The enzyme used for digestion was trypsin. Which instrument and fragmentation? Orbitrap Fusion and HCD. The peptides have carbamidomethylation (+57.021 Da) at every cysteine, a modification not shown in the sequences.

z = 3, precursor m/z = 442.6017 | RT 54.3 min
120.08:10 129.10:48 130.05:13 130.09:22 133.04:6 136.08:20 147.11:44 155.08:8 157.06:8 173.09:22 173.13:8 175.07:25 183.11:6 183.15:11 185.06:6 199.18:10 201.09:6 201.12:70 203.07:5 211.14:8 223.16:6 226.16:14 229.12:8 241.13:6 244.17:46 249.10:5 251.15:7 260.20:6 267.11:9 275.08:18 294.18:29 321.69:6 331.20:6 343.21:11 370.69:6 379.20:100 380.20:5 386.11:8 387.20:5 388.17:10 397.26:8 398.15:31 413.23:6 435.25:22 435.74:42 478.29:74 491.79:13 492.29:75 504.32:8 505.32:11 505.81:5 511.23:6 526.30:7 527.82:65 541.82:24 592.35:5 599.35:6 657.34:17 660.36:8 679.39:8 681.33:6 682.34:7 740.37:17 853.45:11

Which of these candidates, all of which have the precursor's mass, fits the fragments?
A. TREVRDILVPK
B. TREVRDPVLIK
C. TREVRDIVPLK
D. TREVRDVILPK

The answer is A, TREVRDILVPK. Matching the b and y ions to the spectrum gives 8 for A, 5 for B, 6 for C and 6 for D.

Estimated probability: 99%
Annotation:
147.11 y1
244.17 y2
387.20 b3
321.69 b5^2
379.20 b6^2
435.74 b7^2
492.29 b8^2
541.82 b9^2
129.10 y1-18
130.09 y1-17
226.16 y2-18
241.13 b2-17
740.37 b6-17
370.69 b6-17^2
853.45 b7-17